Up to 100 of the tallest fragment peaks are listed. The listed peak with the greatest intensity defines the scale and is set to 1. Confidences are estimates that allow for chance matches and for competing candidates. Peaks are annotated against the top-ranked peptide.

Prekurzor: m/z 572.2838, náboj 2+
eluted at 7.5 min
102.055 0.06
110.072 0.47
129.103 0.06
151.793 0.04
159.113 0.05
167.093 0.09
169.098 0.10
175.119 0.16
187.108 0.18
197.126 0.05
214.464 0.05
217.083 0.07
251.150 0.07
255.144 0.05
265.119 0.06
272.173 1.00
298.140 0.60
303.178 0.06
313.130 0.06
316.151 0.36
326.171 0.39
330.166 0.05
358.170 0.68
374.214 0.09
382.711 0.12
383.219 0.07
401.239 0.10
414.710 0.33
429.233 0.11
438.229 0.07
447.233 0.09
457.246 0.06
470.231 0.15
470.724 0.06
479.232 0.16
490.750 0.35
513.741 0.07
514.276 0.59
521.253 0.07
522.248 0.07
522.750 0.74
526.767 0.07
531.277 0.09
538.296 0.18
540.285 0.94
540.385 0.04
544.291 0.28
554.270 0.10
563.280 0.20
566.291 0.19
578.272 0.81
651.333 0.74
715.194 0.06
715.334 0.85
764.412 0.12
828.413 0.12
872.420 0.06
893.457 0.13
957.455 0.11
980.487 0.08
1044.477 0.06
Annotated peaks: y1 (175.119), y2 (303.178), y3 (374.214), y4 (521.253), y5 (578.272), y6 (715.334), y6++ (358.170), y7 (828.413), y7++ (414.710), y8 (957.455), y8++ (479.232), y9 (1044.477), y9++ (522.750), b2 (187.108), b3 (316.151), b4 (429.233), b5 (566.291), y5-CH4SO (514.276), y6-CH4SO (651.333), y6-CH4SO++ (326.171), y7-CH4SO (764.412), y7-CH4SO++ (382.711), y8-CH4SO (893.457), y8-CH4SO++ (447.233), y8-H2O++ (470.231), y8-NH3++ (470.724), y9-CH4SO (980.487), y9-CH4SO++ (490.750), y9-H2O++ (513.741), b2-H2O (169.098), b3-H2O (298.140), a2 (159.113), a4 (401.239), a5 (538.296), precursor-CH4SO++ (540.285), precursor-H2O++ (563.280), int(SE) (217.083), int(IH) (251.150), int(SEI) (330.166), imm E (102.055), imm H (110.072)
Candidates, best first: {"VSEIHGM[Oxidation]AQR": "confident"}
Modified residues: oxidation on M7
Formula: C46H78N16O16S
Theoretical neutral mass: 1142.5502 Da
Backbone bonds with an ion: 9 of 9
Neutral mass: 1142.553 Da
Order not shown by the fragments: none

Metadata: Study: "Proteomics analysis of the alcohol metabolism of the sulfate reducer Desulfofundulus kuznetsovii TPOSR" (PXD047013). organism=Desulfofundulus sp. TPOSR. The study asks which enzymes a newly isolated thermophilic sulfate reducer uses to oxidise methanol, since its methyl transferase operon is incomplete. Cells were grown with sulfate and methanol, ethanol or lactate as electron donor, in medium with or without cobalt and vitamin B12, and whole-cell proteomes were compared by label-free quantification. Conditions of this sample: strain: TPOSR (DSM 110707); genome: GCF_011393055.1; material: cells; treatment: lactate (20 mM) as electron donor; time: mid-exponential phase. enzyme=trypsin. Acquisition details: instrument Orbitrap Exploris 480, fragmentation HCD.